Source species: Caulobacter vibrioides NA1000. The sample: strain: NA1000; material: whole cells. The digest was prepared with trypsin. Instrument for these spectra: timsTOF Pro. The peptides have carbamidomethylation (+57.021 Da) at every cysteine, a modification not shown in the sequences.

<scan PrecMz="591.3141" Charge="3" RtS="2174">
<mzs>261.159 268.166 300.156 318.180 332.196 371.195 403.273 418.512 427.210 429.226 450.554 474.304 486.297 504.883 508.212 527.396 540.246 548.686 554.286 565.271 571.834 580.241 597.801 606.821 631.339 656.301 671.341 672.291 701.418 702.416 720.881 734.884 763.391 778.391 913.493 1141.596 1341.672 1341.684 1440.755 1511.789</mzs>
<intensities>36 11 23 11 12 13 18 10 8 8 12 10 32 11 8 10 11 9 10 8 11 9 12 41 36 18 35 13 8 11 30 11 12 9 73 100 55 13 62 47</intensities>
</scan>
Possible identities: {"LFAVEAPMPDSKPELK": 0.99}
Mods: none
Calculated monoisotopic mass: 1770.9226 Da
Matched intensity: 70%
Backbone bonds with an ion: 8 of 15
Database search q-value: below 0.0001
Order not fixed by the main ion series: L1-F2, P7-M8, P9-D10, S11-K12, P13-K16
Peak annotations: y10 1141.60; y8 913.49; y13 1440.76; y12 1341.67; y14 1511.79; y11++ 606.82; b6 631.34; b2 261.16; y12++ 671.34; y4 486.30; y13++ 720.88; int. AVE 300.16; int. AVEA 371.20; b3 332.20; int. FAV 318.18; y6 701.42